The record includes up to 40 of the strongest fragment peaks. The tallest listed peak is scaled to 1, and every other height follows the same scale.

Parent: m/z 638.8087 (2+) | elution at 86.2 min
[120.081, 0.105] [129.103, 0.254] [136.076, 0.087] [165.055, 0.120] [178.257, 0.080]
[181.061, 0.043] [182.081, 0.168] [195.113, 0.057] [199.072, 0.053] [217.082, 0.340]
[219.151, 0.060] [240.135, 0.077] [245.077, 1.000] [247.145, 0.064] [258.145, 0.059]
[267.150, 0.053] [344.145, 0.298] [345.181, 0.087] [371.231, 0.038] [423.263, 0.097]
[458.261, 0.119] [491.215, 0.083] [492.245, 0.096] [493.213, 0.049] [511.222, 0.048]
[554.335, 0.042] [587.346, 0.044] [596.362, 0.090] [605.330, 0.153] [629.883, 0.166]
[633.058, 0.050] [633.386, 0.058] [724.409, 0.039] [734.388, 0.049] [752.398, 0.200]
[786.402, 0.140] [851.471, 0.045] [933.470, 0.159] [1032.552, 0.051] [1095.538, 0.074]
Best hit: DEVFFSEKIY (99%)
Molecular formula: C61H85N11O19
Calculated mass: 1275.6023 Da
Precursor mass error: +0.4 ppm
Explained intensity: 65%
Backbone bonds with an ion: 5 of 9
Protein: Proteasome subunit alpha type-4 (PSMA4, P25789)
Location: 57-66
Taxon: Homo sapiens
Order not shown by the fragments: D1-E2, F5-E7, K8-I9
Matched peaks: imm(F) at 120.081; imm(Y) at 136.076; y_1 at 182.081; a_2 at 217.082; int VF-CO at 219.151; int EK-H2O at 240.135; b_2 at 245.077; int VF at 247.145; int EK at 258.145; b_3 at 344.145; int EKI at 371.231; y_3 at 423.263; int SEKI at 458.261; b_4 at 491.215; int FSEK at 492.245; int FFSE at 511.222; y_6 at 786.402; y_7 at 933.470; y_8 at 1032.552; b_9 at 1095.538

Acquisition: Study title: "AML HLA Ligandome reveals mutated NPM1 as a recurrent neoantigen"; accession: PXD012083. Sample organism: Homo sapiens. Sample details: clinical group: acute myeloid leukemia; extract: HLA-bound peptides (immunoprecipitation). Undigested sample; no protease applied. Dissociation method: HCD.